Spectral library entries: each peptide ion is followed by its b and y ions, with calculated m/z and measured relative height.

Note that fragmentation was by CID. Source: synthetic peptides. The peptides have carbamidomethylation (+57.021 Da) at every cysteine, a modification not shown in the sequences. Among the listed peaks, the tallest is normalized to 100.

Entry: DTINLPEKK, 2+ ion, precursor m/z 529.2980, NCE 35
217.082 14 b2+
251.155 1 y4++
275.208 55 y2+
307.697 1 y5++
330.166 6 b3+
364.719 5 y6++
404.250 4 y3+
421.261 57 y7++
444.209 21 b4+
456.245 2 b8++
471.785 92 y8++
501.303 99 y4+
557.293 41 b5+
614.387 37 y5+
654.346 2 b6+
728.430 100 y6+
783.388 19 b7+
841.514 26 y7+
911.483 2 b8+
942.562 1 y8+

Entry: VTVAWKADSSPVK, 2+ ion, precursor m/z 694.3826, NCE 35
201.123 2 b2+
246.181 1 y2+
300.192 4 b3+
343.205 31 b6++
343.234 31 y3+
352.185 1 y7++
371.229 15 b4+
416.232 5 y8++
430.266 11 y4+
436.237 1 b8++
509.272 15 y9++
517.298 82 y5+
523.269 1 b10++
544.790 35 y10++
557.308 15 b5+
594.325 55 y11++
621.330 4 b12++
632.325 25 y6+
644.848 31 y12++
685.403 19 b6+
703.362 68 y7+
756.440 12 b7+
831.457 100 y8+
871.467 71 b8+
958.499 7 b9+
1017.536 83 y9+
1045.531 13 b10+
1088.573 49 y10+
1142.584 2 b11+
1187.642 18 y11+
1241.652 13 b12+
1288.690 1 y12+

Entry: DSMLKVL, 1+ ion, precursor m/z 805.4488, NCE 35
231.170 1 y2+
334.107 11 b3+
359.265 5 y3+
447.191 26 b4+
472.349 4 y4+
575.286 14 b5+
603.390 2 y5+
674.354 100 b6+
690.422 9 y6+

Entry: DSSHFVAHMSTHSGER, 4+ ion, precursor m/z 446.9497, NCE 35
175.119 22 y1+
181.095 1 y3++
195.763 1 y5+++
203.066 7 b2+
214.082 1 b4++
224.611 14 y4++
229.445 1 y6+++
287.616 1 b5++
290.098 1 b3+
293.141 9 y5++
294.468 1 b8+++
302.136 2 y8+++
304.162 6 y2+
337.151 3 b6++
338.148 3 b9+++
343.664 5 y6++
347.823 26 y9+++
361.183 22 y3+
367.159 3 b10+++
371.502 13 y10+++
372.669 5 b7++
387.180 30 y7++
400.842 3 b11+++
404.524 7 y11+++
427.157 40 b4+
441.199 28 b8++
448.215 4 y4+
452.701 17 y8++
475.539 16 b13+++
499.233 60 y13+++
506.719 10 b9++
521.230 22 y9++
528.244 100 y14+++
537.560 8 b15+++
550.235 4 b10++
556.749 21 y10++
557.255 21 y15+++
574.226 5 b5+
585.274 6 y5+
606.283 7 y11++
669.288 4 b12++
673.294 5 b6+
679.817 22 y12++
686.322 3 y6+
712.804 1 b13++
744.331 14 b7+
748.347 1 y13++
773.354 5 y7+
881.390 2 b8+
904.394 3 y8+
1012.431 1 b9+
1099.463 1 b10+
1200.510 1 b11+

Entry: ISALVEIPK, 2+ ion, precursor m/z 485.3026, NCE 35
147.113 3 y1+
201.123 36 b2+
244.166 26 y2+
272.160 14 b3+
357.250 29 y3+
385.245 23 b4+
428.761 4 y8++
486.292 1 y4+
585.361 61 y5+
613.356 9 b6+
698.445 34 y6+
726.440 17 b7+
769.482 100 y7+
823.492 2 b8+
856.514 27 y8+

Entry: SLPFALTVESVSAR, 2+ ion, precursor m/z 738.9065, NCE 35
246.156 2 y2+
298.176 1 b3+
333.188 7 y3+
374.203 1 y7++
424.727 1 y8++
432.257 5 y4+
445.245 1 b4+
481.269 1 y9++
516.282 3 b5+
519.289 9 y5+
629.366 9 b6+
638.848 100 y12++
648.331 17 y6+
695.390 1 y13++
730.413 10 b7+
747.400 9 y7+
829.482 4 b8+
848.447 13 y8+
958.524 4 b9+
961.531 8 y9+
1032.568 3 y10+
1045.556 3 b10+
1144.625 2 b11+
1179.637 1 y11+
1231.657 3 b12+
1276.690 4 y12+
1302.694 1 b13+
1389.774 1 y13+

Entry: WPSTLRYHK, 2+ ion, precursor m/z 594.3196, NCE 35
284.139 7 b2+
284.172 7 y2+
302.172 1 y4++
371.171 5 b3+
371.206 5 b6++
409.238 1 y6++
447.235 3 y3+
452.737 14 b7++
452.754 14 y7++
472.219 1 b4+
501.280 62 y8++
521.267 22 b8++
585.303 100 b5+
603.336 4 y4+
716.420 6 y5+
741.404 6 b6+
817.468 10 y6+
904.468 35 b7+
904.500 35 y7+
1001.553 13 y8+
1041.526 26 b8+

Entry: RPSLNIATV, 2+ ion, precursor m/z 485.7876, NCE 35
219.134 21 y2+
254.161 2 b2+
290.171 4 y3+
341.193 5 b3+
341.206 5 b6++
376.724 16 b7++
403.255 1 y4+
427.248 100 b8++
454.277 4 b4+
517.298 1 y5+
568.320 3 b5+
630.382 1 y6+
681.404 16 b6+
717.414 1 y7+
752.441 44 b7+
814.467 1 y8+
853.489 13 b8+